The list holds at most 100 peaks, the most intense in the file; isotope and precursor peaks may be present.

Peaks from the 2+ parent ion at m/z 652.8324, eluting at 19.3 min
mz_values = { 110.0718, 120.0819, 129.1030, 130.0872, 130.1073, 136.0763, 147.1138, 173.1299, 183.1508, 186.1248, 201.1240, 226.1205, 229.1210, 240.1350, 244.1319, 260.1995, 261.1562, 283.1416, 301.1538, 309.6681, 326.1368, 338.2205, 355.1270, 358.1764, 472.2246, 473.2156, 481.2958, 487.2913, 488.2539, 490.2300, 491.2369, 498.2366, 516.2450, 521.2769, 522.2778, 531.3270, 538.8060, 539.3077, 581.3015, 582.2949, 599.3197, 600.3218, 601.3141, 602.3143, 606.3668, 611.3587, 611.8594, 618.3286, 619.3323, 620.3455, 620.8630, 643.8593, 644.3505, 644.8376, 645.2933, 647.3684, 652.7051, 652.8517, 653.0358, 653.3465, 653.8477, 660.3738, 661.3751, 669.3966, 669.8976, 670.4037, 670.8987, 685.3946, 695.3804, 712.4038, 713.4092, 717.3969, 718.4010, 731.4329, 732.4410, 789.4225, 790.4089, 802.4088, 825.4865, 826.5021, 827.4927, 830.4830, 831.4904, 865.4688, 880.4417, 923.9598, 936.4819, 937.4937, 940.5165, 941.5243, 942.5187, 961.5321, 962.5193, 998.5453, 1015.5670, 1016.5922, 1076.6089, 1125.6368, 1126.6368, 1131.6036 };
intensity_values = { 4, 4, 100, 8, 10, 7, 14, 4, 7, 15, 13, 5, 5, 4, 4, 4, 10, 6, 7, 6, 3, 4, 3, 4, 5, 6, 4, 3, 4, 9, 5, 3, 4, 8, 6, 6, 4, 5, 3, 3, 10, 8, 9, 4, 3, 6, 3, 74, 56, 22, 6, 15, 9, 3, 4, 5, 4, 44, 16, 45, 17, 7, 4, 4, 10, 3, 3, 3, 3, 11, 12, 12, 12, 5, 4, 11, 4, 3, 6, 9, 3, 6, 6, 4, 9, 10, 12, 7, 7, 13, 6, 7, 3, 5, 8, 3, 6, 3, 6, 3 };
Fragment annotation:
m/z 120.0819: Imm-F
m/z 488.2539: a4+
m/z 498.2366: b4-H2O+
m/z 516.2450: b4+
m/z 531.3270: y5+
m/z 645.2933: b5+
m/z 660.3738: y6+
m/z 661.3751: y6+ isotope
m/z 789.4225: y7+
m/z 936.4819: y8+
m/z 937.4937: y8+ isotope
Ranking:
1. (-17.03)-QEKFEEAAITR: 0.90
Molecular formula: C57H89N15O20
Monoisotopic mass: 1303.6408 Da
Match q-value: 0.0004
Measured neutral mass: 1303.650 Da
Further peaks fit a co-eluting peptide: KVQQDIIDGKIVPPYNK, 3+, precursor 652.37. Ions: y1+ 147.1138, y2+ 261.1562, y4+ 521.2769, b5+ 599.3197, y5+ 618.3286, b6+ 712.4038, y6+ 717.3969, b7+ 825.4865, y7+ 830.4830, b8+ 940.5165, b10+ 1125.6368

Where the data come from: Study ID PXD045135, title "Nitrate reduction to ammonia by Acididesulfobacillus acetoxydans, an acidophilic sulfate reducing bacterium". The sample analysed here came from Acididesulfobacillus acetoxydans. Experimental condition: strain: DSM 29876; material: cells; medium: anoxic basal medium with glycerol and yeast extract; time: mid-exponential phase; treatment: nitrate as electron acceptor (20 mM nitrate). The proteins had been digested by trypsin. The instrument in this experiment was Orbitrap Exploris 480; ions were fragmented by HCD.